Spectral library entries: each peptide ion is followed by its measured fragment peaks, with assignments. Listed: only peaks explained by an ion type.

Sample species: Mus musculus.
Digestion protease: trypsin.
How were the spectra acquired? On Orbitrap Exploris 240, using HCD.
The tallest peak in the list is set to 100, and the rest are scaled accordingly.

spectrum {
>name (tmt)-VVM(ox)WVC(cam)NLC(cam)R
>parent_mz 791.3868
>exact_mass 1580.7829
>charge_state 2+
# mass  abundance  label
1189.538  47  y9-CH4SO
1183.630  4  b8-CH4SO
1090.473  30  y8-CH4SO
1070.546  11  b7-CH4SO
1007.438  19  y7
990.410  13  y7-NH3
956.508  9  b6-CH4SO
860.474  6  b5
821.360  11  y6
796.477  16  b5-CH4SO
761.410  7  b4
759.387  96  p-CH4SO++
722.296  11  y5
697.413  17  b4-CH4SO
575.333  7  b3
562.268  6  y4
545.242  7  y4-NH3
511.336  21  b3-CH4SO
428.300  27  b2
400.306  29  a2
388.159  6  int C(cam)NL
329.233  44  b1
318.118  14  y2-NH3
301.239  43  a1
230.166  100  tag ion
175.116  28  y1
159.089  10  imm. W
158.090  7  y1-NH3
133.041  16  imm. C(cam)
112.085  4  imm. R-NH3
}
Reliability: near certain

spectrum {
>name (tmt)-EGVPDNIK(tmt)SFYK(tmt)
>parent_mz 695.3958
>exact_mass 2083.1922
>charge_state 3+
# mass  abundance  label
841.413  8  b6
785.444  25  y9++
773.428  18  y4
727.373  18  b5
686.396  17  y3
679.405  25  y7++
539.332  26  y2
515.295  38  b3
487.301  33  a3
416.228  26  b2
376.269  54  y1
359.207  14  b1
331.213  9  a1
230.167  100  tag ion
136.074  23  imm. Y
120.079  20  imm. F
}
Reliability: near certain

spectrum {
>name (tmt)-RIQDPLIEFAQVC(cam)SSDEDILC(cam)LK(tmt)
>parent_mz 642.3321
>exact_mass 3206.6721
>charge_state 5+
# mass  abundance  label
770.926  39  b11++
762.461  26  y4
742.429  30  b4
706.897  25  b10++
671.377  52  b9++
649.380  97  y3
597.846  100  b8++
533.326  24  b7++
489.352  49  y2
476.786  11  b6++
376.271  59  y1
371.718  31  b4++
325.196  12  y3++
133.041  21  imm. C(cam)
120.079  46  imm. F
}
Reliability: near certain

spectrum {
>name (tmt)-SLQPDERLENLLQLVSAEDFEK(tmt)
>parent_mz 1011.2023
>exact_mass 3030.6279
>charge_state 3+
# mass  abundance  label
1394.705  15  y10
1237.635  8  y19++
1190.616  10  b19++
1153.572  15  y8
1132.096  29  y17++ M+1
1131.593  15  y17++
1123.076  8  y17-NH3++
1054.504  38  y7
1038.527  8  b7-NH3
1005.529  9  p-NH3+++
967.475  18  y6
940.011  28  b14++
896.438  13  y5
883.469  54  b13++
878.429  9  y5-H2O
819.441  21  b12++
770.413  40  b5
767.400  23  y4
762.902  14  b11++
706.359  13  b10++
652.374  49  y3
649.340  8  b9++
558.336  52  b3
530.341  17  a3
528.278  11  b7++
505.311  19  y2
430.278  18  b2
376.269  53  y1
317.197  28  b1
242.146  10  int LQ
230.166  100  tag ion
228.131  11  int NL
213.084  13  int PD
120.079  20  imm. F
}
Reliability: near certain

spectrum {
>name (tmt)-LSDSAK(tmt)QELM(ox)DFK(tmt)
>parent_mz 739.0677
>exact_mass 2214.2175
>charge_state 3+
# mass  abundance  label
1091.578  6  y7-CH4SO
963.516  8  y6-CH4SO
834.478  11  y5-CH4SO
721.396  16  y4-CH4SO
718.069  100  p-CH4SO+++ M+1
717.735  69  p-CH4SO+++
716.406  9  b9++ M+1
715.906  7  b9++
703.368  8  b5
675.376  8  a5
659.363  22  b8++
638.361  13  y3
632.337  7  b4
594.843  16  b7++
545.305  36  b3
530.815  14  b6++
523.336  49  y2
376.270  16  y1
343.249  15  b1
315.254  12  a1
230.166  79  tag ion
120.079  7  imm. F
}
Reliability: near certain